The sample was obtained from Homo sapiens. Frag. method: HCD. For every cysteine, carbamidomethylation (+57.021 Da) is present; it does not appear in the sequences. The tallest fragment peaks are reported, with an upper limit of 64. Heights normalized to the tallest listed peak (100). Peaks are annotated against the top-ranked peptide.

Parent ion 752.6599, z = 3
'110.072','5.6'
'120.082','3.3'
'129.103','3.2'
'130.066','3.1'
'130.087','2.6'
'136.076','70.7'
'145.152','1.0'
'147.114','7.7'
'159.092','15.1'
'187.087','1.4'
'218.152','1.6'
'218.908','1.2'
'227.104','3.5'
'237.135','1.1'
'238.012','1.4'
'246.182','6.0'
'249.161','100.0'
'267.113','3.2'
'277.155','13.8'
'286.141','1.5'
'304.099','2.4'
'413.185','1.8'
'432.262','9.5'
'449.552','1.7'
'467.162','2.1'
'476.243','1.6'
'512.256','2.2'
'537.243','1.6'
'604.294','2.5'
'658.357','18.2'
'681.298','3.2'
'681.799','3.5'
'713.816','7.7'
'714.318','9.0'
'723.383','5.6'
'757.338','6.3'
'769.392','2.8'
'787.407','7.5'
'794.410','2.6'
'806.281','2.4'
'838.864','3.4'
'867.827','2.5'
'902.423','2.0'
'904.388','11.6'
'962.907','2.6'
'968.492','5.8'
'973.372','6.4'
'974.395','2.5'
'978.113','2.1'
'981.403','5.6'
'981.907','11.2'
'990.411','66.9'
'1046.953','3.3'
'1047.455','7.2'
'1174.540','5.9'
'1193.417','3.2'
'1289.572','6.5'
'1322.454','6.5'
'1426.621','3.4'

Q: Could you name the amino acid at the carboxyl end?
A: K, that is, lysine.

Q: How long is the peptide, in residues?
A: 19 residues in total.

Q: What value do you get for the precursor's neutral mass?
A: Multiplying (m/z − 1.00728) by 3 gives a neutral mass of 2254.958 Da.

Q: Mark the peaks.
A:
147.114	y1
246.182	y2
432.262	y3
658.357	y5
787.407	y6
902.423	y7
1174.540	y10
1289.572	y11
1426.621	y12
713.816	y12²⁺
757.338	y13²⁺
838.864	y14²⁺
904.388	y15²⁺
990.411	y17²⁺
1046.953	y18²⁺
277.155	b2
129.103	y1-H2O
130.087	y1-NH3
769.392	y6-H2O
981.403	y17-H2O²⁺
981.907	y17-NH3²⁺
249.161	a2
227.104	EP internal
286.141	IGD internal
304.099	GDM internal
413.185	PEW internal
467.162	GDMY internal
110.072	imm(H)
136.076	imm(Y)
159.092	imm(W)
714.318	y12²⁺+i
1047.455	y18²⁺+i

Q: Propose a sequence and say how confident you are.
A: YIGDMYSHDGNTDEPEWVK 0.99

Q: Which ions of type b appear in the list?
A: b2.

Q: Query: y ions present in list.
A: y1, y2, y3, y5, y6, y7, y10, y11, y12, y13, y14, y15, y17 and y18.

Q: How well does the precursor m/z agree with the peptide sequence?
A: The calculated m/z equals 752.6565; accordingly, the error equals +4.5 ppm.

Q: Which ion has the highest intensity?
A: m/z 249.161, ion a2, the first 2 residues (YI), charge 1+, minus CO.